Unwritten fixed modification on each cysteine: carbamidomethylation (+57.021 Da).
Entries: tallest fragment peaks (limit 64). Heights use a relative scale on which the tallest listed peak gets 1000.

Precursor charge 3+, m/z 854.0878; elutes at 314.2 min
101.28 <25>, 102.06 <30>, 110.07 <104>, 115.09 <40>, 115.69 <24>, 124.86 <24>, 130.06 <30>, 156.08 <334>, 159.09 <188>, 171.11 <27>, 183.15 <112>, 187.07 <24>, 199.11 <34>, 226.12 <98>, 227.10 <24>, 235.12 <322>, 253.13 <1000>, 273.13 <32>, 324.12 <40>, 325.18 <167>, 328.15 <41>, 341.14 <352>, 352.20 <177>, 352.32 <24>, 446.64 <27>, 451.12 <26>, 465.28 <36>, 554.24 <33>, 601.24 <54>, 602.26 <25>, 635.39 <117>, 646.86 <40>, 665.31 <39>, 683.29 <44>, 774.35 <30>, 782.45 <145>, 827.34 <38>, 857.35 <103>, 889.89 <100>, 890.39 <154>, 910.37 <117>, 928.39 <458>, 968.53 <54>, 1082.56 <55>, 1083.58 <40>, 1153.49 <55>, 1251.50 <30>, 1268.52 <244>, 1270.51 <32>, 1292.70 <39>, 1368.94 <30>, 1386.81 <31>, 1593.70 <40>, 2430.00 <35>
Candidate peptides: {"TPEPESSEAPQDPLNWFGILVPH": "secure"}
Mods: none
Formula: C117H170N28O37
Calculated mass: 2559.2282 Da
Error: +5.2 ppm
Bond coverage: 14 of 22
Protein match: Vacuolar ATPase assembly protein VMA22 (VMA22, Q96NT0)
Protein positions: 110-132
Protein's organism: Homo sapiens
Residues whose order the peaks leave open: T1-P2, P4-E5, S6-E8, P10-Q11, P13-N15, G18-I19
Fragment ions:
y1: 156.08
y2: 253.13
y3: 352.20
y4: 465.28
y6: 635.39
y7: 782.45
y8: 968.53
y11: 1292.70
y11²⁺: 646.86
b2: 199.11
b3: 328.15
b5: 554.24
b8: 857.35
b9: 928.39
b11: 1153.49
b12: 1268.52
y2-H2O: 235.12
b9-H2O: 910.37
b12-NH3: 1251.50
a2: 171.11
internal PQ: 226.12
internal PE: 227.10
internal PLN: 325.18
internal PQD: 341.14
internal PESSEA: 601.24
immonium E: 102.06
immonium H: 110.07
immonium W: 159.09

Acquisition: The sample was prepared from Homo sapiens. Experimental condition: fraction: 06. For these spectra the fragmentation method was HCD.